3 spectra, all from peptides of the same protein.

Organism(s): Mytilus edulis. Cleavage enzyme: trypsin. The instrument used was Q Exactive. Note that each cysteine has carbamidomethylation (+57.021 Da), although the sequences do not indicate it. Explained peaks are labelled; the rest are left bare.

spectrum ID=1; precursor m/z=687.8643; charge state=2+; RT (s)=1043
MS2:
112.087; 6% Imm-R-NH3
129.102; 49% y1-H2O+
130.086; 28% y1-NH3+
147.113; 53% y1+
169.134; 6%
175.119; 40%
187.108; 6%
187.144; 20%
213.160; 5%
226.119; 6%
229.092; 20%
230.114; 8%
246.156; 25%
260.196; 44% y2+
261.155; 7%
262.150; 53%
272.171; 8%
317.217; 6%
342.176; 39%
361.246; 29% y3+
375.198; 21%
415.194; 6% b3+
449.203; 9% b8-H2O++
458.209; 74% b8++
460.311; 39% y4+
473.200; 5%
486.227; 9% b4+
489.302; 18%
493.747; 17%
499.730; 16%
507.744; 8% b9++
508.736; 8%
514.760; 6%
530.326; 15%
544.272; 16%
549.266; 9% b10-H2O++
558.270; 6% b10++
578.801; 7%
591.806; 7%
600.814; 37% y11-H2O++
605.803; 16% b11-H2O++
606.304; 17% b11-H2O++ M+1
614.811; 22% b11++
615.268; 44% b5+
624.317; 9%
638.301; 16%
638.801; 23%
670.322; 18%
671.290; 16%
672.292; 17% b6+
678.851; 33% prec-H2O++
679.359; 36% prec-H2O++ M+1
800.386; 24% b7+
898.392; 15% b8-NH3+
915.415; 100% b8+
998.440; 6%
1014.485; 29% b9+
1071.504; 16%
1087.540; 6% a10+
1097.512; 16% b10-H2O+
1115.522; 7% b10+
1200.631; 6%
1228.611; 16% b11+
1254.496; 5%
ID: REEAEGKDVTLK
Confidence in the match: 99%
Alternative assignments: n/a

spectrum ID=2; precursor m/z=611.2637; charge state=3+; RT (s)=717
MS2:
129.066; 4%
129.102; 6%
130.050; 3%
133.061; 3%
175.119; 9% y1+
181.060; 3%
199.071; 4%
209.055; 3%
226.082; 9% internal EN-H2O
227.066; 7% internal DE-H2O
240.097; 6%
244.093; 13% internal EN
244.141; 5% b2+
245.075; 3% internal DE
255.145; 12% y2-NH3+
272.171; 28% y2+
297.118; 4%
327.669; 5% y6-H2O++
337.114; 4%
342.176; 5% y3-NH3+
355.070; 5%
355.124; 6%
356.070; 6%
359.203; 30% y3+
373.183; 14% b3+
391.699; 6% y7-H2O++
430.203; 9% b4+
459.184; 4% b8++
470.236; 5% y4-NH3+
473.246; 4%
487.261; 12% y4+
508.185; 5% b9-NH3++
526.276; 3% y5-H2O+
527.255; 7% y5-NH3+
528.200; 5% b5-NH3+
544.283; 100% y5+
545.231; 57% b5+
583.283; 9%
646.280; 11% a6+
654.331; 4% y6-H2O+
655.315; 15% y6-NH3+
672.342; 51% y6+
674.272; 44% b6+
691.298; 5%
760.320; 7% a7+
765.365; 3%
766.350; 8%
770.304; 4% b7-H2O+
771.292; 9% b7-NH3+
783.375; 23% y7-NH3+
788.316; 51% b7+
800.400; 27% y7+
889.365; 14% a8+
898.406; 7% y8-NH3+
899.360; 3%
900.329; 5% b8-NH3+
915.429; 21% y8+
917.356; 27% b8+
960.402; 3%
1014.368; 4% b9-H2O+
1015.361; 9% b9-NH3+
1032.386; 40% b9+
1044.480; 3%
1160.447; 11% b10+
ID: RSEGDENEDQQGQSPR
Confidence in the match: 99%
Alternative assignments: n/a

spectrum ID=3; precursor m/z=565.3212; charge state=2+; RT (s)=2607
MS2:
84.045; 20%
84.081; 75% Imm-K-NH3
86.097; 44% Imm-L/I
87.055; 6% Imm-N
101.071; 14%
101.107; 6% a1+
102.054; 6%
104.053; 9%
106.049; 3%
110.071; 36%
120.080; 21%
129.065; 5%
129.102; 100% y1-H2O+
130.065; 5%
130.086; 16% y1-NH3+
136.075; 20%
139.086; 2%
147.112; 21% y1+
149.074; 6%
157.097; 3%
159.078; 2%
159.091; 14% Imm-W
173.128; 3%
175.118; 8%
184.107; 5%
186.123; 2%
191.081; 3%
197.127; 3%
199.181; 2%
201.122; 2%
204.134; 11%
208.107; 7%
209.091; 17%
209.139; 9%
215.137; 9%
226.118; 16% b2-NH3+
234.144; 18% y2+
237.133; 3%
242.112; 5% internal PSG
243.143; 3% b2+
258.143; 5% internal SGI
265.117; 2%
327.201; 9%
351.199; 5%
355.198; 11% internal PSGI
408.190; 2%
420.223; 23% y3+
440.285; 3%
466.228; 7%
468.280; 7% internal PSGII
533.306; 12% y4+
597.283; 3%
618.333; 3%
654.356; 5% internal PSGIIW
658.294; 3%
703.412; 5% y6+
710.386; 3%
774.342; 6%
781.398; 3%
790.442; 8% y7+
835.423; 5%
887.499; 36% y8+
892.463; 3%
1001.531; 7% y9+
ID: KNPSGIIWSK
Confidence in the match: 99%
Alternative assignments: n/a

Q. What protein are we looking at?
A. Methenyltetrahydrofolate synthase domain-containing protein (MEDL_30568, A0A8S3SCC6).

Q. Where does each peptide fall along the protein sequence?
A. KNPSGIIWSK (227-236), REEAEGKDVTLK (254-265), RSEGDENEDQQGQSPR (417-432).

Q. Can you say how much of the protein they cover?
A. 7% of the protein: 38 of 542 residues.